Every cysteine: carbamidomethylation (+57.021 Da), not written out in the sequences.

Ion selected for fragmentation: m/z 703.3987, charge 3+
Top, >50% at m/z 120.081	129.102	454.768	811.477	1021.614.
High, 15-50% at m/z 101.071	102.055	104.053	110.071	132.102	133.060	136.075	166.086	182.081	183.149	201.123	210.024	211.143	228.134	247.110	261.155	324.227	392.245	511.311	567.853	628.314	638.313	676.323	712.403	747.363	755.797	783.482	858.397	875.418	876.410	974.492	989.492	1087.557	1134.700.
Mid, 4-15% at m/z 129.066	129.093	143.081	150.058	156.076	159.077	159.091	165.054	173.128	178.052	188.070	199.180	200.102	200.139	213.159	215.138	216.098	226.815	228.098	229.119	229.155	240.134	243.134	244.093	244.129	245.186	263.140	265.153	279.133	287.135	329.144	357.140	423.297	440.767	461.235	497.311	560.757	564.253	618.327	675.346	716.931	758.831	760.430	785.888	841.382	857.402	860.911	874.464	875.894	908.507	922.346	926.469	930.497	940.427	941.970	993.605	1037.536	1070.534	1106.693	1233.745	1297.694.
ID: TGQRVLGVPIIVQASQAEKN
Assignment confidence: 0.99
PTMs: none | Formula: C91H158N28O29 | Backbone bonds with an ion: 13 of 19 | From protein: RNA-binding protein 39 (RBM39, Q14498) | Neutral mass: 2107.174 Da | Cleavage: one end was not made by the enzyme | Order taken from the database: T1-G2, R4-G7, S15-Q16, A17-E18
Fragment assignments: 101.07 (immonium Q), 102.06 (immonium E), 133.06 (y1), 159.08 (b2), 244.13 (y2-NH3), 261.16 (y2), 263.14 (b5-NH3^2), 287.14 (b3), 324.23 (internal PII), 329.14 (internal QAE), 423.30 (internal VPII), 454.77 (b9^2), 461.24 (y4), 511.31 (b10^2), 567.85 (b11^2), 676.32 (y6), 712.40 (b7), 716.93 (b14^2), 747.36 (y7), 783.48 (a8), 811.48 (b8), 857.40 (y8-H2O), 858.40 (y8-NH3), 875.42 (y8), 974.49 (y9), 1021.61 (b10), 1070.53 (y10-NH3), 1087.56 (y10), 1134.70 (b11), 1297.69 (y12)

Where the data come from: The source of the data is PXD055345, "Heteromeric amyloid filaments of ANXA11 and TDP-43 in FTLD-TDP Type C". The sample was taken from Homo sapiens. Sample details: material: prefrontal cortex, sarkosyl-insoluble filament extract; clinical group: FTLD-TDP type C; extract: sarkosyl-insoluble, chymotrypsin digest; fraction: 2. Enzymatic digestion was performed using chymotrypsin. MS/MS on Q Exactive Plus, fragmentation by HCD.